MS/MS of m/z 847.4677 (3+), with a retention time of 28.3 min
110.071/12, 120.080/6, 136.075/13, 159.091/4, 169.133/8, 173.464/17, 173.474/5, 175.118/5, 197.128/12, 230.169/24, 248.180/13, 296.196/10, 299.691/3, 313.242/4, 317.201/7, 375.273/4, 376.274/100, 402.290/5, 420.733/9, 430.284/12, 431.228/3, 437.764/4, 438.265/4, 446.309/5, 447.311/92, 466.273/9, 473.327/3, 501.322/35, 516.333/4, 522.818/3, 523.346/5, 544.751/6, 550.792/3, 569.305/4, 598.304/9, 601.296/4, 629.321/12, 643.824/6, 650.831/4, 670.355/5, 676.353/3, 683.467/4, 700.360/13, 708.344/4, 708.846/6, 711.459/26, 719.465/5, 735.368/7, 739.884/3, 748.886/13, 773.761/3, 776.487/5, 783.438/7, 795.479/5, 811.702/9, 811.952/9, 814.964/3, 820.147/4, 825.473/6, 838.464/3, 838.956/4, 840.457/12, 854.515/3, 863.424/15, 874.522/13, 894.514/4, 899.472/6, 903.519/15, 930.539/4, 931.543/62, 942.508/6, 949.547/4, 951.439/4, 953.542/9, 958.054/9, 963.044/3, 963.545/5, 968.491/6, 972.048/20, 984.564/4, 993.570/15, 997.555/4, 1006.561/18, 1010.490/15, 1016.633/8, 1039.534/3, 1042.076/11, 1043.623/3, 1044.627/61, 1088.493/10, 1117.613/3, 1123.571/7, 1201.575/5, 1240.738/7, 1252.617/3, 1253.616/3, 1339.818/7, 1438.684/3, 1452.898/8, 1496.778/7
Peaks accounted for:
- 376.274: y1
- 447.311: y2
- 598.304: y3
- 735.368: y4
- 951.439: y6
- 1088.493: y7
- 544.751: y7^2
- 1201.575: y8
- 601.296: y8^2
- 650.831: y9^2
- 700.360: y10^2
- 1496.778: y11
- 748.886: y11^2
- 317.201: b1
- 430.284: b2
- 501.322: b3
- 711.459: b5
- 874.522: b6
- 931.543: b7
- 1044.627: b8
- 1240.738: b10
- 1339.818: b11
- 1452.898: b12
- 795.479: b13^2
- 903.519: b15^2
- 972.048: b16^2
- 739.884: y11-H2O^2
- 894.514: b15-H2O^2
- 963.044: b16-H2O^2
- 402.290: a2
- 473.327: a3
- 683.467: a5
- 1016.633: a8
- 169.133: internal-PV-CO
- 197.128: internal-PV
- 296.196: internal-PVV
- 431.228: internal-PLYG
- 110.071: H immonium
- 136.075: Y immonium
- 230.169: whole tag
- 963.545: b16-H2O^2 13C
Ranked matches: {"[+229.1629]-SIAPLYGIPVVLHTDHC[+47.9847]AK[+229.1629]": "good"}
Molecular formula: C109[13C]8H188N26[15N]2O32S; Backbone bonds with an ion: 16 of 18; Species: Chaetomium thermophilum; Precursor neutral mass: 2539.381 Da; Residues the ladder does not order: P4-L5, T14-D15

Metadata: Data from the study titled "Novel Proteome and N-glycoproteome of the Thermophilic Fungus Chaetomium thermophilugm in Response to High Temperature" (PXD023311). This one is from Thermochaetoides thermophila. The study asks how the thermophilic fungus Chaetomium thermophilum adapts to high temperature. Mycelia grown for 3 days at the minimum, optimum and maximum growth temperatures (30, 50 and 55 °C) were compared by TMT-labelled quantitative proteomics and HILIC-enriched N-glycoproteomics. Recorded for this sample: strain: CGMCC 3.17990; material: mycelium; medium: CCM medium; time: 3 days growth; temperature: 30, 50 and 55 °C mixed in one TMT set; fraction: 13. Peptides were produced with trypsin as the protease. Setup: Q Exactive Plus, HCD.